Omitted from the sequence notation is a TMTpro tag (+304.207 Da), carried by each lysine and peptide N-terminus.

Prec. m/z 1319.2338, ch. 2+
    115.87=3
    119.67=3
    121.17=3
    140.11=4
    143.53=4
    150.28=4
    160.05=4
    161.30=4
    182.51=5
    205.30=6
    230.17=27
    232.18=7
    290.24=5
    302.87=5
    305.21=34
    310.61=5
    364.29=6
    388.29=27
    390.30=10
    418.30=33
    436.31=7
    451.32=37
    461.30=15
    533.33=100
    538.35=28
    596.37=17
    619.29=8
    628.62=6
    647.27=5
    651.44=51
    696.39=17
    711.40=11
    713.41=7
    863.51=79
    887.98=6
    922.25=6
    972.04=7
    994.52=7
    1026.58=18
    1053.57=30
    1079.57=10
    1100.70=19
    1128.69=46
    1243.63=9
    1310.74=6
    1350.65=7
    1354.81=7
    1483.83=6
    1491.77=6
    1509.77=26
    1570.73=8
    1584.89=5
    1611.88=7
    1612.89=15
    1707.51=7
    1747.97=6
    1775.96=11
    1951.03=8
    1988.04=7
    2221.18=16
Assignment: LN(deam)YKPQEEYPDLSK
Estimated confidence: confident, 99%
Mods: deamidation on N2
Precursor error: +0.4 ppm
Intensity explained: 62%
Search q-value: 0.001
Source protein: Creatine kinase M-type (Ckm, P07310)
Neutral mass: 2636.453 Da
What each peak is: {"tag ion": 305.21, "a(1)": 390.30, "b(1)": 418.30, "y(1)": 451.32, "b(2)": 533.33, "y(2)": 538.35, "int(YK)": 596.37, "int(PQEEY)": 647.27, "y(3)": 651.44, "b(3)": 696.39, "int(N(deam)YK)": 711.40, "y(5)": 863.51, "b(9)++": 887.98, "y(6)": 1026.58, "a(4)": 1100.70, "b(4)": 1128.69, "y(10)-H2O": 1491.77, "y(10)": 1509.77, "b(8)": 1611.88}

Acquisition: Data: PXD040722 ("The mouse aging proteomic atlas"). The sample originates from Mus musculus. Experimental condition: strain: C57BL/6J; genotype: wild type; mixed in run: ages 6, 15, 24 and 30 months. The protease here was trypsin. Note that the instrument was Orbitrap Fusion Lumos.